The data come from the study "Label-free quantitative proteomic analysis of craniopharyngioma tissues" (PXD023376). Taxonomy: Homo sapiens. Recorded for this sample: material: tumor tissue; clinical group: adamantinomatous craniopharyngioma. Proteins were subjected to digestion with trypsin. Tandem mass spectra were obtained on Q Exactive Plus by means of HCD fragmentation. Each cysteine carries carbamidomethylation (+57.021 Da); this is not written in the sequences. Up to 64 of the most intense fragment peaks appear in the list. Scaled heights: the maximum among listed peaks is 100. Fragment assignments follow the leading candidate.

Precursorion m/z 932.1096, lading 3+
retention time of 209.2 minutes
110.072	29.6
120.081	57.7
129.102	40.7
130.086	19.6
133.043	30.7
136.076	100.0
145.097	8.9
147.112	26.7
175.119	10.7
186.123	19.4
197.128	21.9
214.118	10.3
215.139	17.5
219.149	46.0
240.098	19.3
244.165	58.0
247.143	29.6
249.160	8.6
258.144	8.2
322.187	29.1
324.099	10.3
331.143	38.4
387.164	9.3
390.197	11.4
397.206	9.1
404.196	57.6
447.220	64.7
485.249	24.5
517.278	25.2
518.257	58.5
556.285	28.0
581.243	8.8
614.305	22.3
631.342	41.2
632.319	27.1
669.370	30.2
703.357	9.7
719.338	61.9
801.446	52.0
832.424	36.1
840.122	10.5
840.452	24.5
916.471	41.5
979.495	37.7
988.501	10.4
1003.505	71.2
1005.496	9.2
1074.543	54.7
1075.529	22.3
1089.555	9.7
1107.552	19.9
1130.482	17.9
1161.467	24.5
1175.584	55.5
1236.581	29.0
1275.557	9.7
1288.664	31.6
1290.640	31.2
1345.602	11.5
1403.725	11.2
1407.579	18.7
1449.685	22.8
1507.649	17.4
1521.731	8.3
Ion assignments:
147.112: y1 +K
244.165: y2 +P
404.196: y3 +C
517.278: y4 +I
719.338: y6 +SD
832.424: y7 +I
979.495: y8 +F
1107.552: y9 +Q
1236.581: y10 +E
1449.685: y13 +GGV
322.187: b3 +AIH
485.249: b4 +Y
556.285: b5 +A
669.370: b6 +L
1161.467: b10
581.243: b10 2+
1345.602: b12 +LA
129.102: y1-H2O
130.086: y1-NH3
387.164: y3-NH3
214.118: int GGV
331.143: int CGL
518.257: int EQFI
110.072: imm H
120.081: imm F
133.043: imm C(cam)
136.076: imm Y
Interpretation: AIHYALN[+0.9840]CCGLAGGVEQFISDICPK
Chance of being right: 80%
Runners-up: AIHYALNCCGLAGGVEQFISDICPK with an M+1 precursor, 15%
A deamidated peptide is hard to tell from a heavier isotope of the unmodified one.
Neutral mass: 2793.307 Da